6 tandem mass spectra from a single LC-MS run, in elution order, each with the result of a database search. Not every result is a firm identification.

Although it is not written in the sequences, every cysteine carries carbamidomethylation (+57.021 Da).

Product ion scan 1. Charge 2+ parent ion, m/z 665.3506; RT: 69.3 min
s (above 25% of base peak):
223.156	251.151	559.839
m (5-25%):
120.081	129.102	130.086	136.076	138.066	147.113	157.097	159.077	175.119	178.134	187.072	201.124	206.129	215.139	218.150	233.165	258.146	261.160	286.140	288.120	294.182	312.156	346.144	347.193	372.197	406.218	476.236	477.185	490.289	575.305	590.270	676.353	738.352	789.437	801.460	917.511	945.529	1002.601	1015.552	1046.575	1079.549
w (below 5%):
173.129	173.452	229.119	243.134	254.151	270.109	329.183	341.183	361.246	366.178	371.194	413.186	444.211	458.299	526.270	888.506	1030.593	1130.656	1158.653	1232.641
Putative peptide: HLPTM(ox)MIETIK
Match confidence: low
Lower-ranked matches: HLPTMM(ox)IETIK - low
Positional isomers that this scan does not fully resolve.
From protein: Enhanced serine sensitivity protein SseB (HMPREF0397_0422, D5RB37)
Assigned peaks for the leading candidate: 147.113 y1 | 361.246 y3 | 490.289 y4 | 1079.549 y9 | 251.151 b2 | 129.102 y1-H2O | 130.086 y1-NH3 | 1015.552 y9-CH4SO | 223.156 a2 | 346.144 int(PTM(ox)) | 477.185 int(PTM(ox)M) | 590.270 int(PTM(ox)MI)

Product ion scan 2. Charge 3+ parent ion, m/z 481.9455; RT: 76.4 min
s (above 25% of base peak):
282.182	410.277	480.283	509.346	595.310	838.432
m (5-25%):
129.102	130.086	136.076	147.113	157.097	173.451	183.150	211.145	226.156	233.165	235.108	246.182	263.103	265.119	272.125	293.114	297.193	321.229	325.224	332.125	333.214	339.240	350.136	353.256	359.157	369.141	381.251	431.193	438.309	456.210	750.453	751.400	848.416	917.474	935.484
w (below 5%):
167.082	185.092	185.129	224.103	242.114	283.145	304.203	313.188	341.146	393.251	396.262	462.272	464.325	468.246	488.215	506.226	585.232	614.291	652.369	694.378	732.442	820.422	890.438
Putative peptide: KPIAVPSGVDFSVK
Match confidence: high
Lower-ranked matches: n/a
Monoisotopic mass: 1442.8133 Da
Bond coverage: 12 of 13
From protein: Large ribosomal subunit protein uL6 (rplF, Q8RIH1)
Assigned peaks: 147.113 y1 | 246.182 y2 | 333.214 y3 | 480.283 y4 | 595.310 y5 | 694.378 y6 | 751.400 y7 | 838.432 y8 | 935.484 y9 | 468.246 y9^2+ | 226.156 b2 | 339.240 b3 | 410.277 b4 | 509.346 b5 | 750.453 b8 | 129.102 y1-H2O | 130.086 y1-NH3 | 462.272 y4-H2O | 820.422 y8-H2O | 917.474 y9-H2O | 321.229 b3-H2O | 393.251 b4-NH3 | 732.442 b8-H2O | 157.097 int(GV) | 167.082 int(PS-H2O) | 183.150 int(PI-CO) | 185.092 int(PS) | 185.129 int(IA) | 211.145 int(PI) | 224.103 int(PSG-H2O) | 235.108 int(FS) | 242.114 int(PSG) | 263.103 int(DF) | 272.125 int(GVD) | 282.182 int(PIA) | 332.125 int(DFS-H2O) | 350.136 int(DFS) | 359.157 int(SGVD) | 381.251 int(PIAV) | 456.210 int(PSGVD)

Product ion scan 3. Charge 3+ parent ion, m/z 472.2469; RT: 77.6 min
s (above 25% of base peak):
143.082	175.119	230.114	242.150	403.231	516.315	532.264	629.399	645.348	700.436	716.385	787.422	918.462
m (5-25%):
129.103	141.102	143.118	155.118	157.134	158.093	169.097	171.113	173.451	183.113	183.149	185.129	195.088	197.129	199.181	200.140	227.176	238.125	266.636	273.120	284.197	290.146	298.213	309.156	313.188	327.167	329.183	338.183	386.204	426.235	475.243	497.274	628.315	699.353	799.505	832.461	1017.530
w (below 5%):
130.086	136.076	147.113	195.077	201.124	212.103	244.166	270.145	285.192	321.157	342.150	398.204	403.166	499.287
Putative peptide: APTQVMAALGHYR
Match confidence: high
Lower-ranked matches: n/a
Monoisotopic mass: 1413.7187 Da
Bond coverage: 11 of 12
From protein: Hep/Hag repeat protein (HMPREF0397_0591, D5RBK6)
Assigned peaks: 175.119 y1 | 338.183 y2 | 475.243 y3 | 238.125 y3^2+ | 532.264 y4 | 266.636 y4^2+ | 645.348 y5 | 716.385 y6 | 787.422 y7 | 918.462 y8 | 1017.530 y9 | 169.097 b2 | 270.145 b3 | 398.204 b4 | 497.274 b5 | 628.315 b6 | 699.353 b7 | 158.093 y1-NH3 | 321.157 y2-NH3 | 141.102 a2 | 242.150 a3 | 309.156 int(PTQ-H2O) | 327.167 int(PTQ) | 329.183 int(TQV) | 426.235 int(PTQV) | 136.076 immonium Y
Probably mixed in: AAVAIILDR (2+, m/z 471.29): 143.082 b2 | 290.146 y2 | 313.188 b4 | 403.231 y3 | 516.315 y4 | 629.399 y5 | 700.436 y6 | 799.505 y7

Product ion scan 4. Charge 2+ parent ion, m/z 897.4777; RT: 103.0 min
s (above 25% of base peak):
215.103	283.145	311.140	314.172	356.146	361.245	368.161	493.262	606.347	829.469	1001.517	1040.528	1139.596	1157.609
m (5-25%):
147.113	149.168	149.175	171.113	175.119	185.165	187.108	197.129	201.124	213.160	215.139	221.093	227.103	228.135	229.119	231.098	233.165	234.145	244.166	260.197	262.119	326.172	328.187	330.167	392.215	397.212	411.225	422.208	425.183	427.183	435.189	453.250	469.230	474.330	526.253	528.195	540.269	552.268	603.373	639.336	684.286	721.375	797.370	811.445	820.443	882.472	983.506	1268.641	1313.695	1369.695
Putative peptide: FYGIGVGVGDPEEITLK
Match confidence: low
Lower-ranked matches: FYGIGVGVGDPEEITIK - low
The I/L forms fit the peaks equally well.
Assigned peaks for the leading candidate: 147.113 y1 | 260.197 y2 | 361.245 y3 | 474.330 y4 | 603.373 y5 | 829.469 y7 | 1001.517 y9 | 1157.609 y11 | 1313.695 y13 | 311.140 b2 | 368.161 b3 | 983.506 y9-H2O | 1139.596 y11-H2O | 283.145 a2 | 228.135 int(GIG) | 356.146 int(PEE) | 469.230 int(PEEI)

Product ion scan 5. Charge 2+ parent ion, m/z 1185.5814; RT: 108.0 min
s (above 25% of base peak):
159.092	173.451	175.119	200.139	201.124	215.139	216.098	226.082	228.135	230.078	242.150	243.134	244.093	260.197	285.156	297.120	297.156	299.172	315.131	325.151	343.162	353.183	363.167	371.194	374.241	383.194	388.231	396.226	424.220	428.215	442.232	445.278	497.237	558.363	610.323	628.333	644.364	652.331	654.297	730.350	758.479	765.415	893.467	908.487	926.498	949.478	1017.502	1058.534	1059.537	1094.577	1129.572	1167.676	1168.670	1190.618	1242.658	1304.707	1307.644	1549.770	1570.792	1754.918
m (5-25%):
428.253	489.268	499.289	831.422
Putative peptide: ELQAYWVNTSDNALIYDNLK
Match confidence: fairly high
Lower-ranked matches: n/a
Monoisotopic mass: 2369.1539 Da
Bond coverage: 8 of 19
From protein: AAA-ATPase-like domain-containing protein (HMPREF0397_1923, D5RFD8)
Assigned peaks: 260.197 y2 | 374.241 y3 | 489.268 y4 | 652.331 y5 | 765.415 y6 | 243.134 b2 | 371.194 b3 | 442.232 b4 | 353.183 b3-H2O | 424.220 b4-H2O | 215.139 a2 | 299.172 int(NAL) | 343.162 int(DNL) | 363.167 int(QAY) | 159.092 immonium W

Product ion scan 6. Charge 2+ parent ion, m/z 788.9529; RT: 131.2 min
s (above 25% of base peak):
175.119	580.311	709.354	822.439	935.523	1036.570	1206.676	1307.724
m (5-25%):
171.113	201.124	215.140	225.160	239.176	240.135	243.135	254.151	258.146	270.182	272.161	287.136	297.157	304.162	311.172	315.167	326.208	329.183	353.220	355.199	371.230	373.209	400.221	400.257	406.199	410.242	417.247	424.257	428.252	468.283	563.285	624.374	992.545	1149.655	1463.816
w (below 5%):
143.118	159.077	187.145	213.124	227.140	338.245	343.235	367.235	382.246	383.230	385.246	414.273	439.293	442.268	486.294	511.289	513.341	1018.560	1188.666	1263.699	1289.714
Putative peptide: LGVTGLTLIEYLER
Match confidence: high
Lower-ranked matches: n/a
Monoisotopic mass: 1575.8872 Da
Bond coverage: 13 of 13
From protein: Small ribosomal subunit protein uS4 (rpsD, Q8RE43)
Assigned peaks: 175.119 y1 | 304.162 y2 | 417.247 y3 | 580.311 y4 | 709.354 y5 | 822.439 y6 | 935.523 y7 | 1036.570 y8 | 1149.655 y9 | 1206.676 y10 | 1307.724 y11 | 1463.816 y13 | 171.113 b2 | 270.182 b3 | 371.230 b4 | 428.252 b5 | 287.136 y2-NH3 | 400.221 y3-NH3 | 563.285 y4-NH3 | 1018.560 y8-H2O | 1188.666 y10-H2O | 1289.714 y11-H2O | 353.220 b4-H2O | 410.242 b5-H2O | 624.374 b7-H2O | 143.118 a2 | 343.235 a4 | 400.257 a5 | 159.077 int(TG) | 187.145 int(LT-CO) | 201.124 int(VT) | 215.140 int(LT) | 240.135 int(GVT-H2O) | 243.135 int(IE) | 254.151 int(TGL-H2O) | 258.146 int(GVT) | 272.161 int(TGL) | 315.167 int(GVTG) | 373.209 int(TGLT) | 385.246 int(GLTL) | 406.199 int(IEY)

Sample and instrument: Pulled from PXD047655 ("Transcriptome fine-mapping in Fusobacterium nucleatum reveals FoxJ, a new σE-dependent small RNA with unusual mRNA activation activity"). Origin (species): Fusobacterium nucleatum subsp. nucleatum ATCC 23726. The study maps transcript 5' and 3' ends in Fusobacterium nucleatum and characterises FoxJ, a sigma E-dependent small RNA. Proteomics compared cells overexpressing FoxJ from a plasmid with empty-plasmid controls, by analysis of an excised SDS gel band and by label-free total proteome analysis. Experimental condition: strain: ATCC 23726; material: cells; genome: NZ_CP028109.1. Proteins were digested with trypsin. Run on Orbitrap Fusion, fragmented with HCD.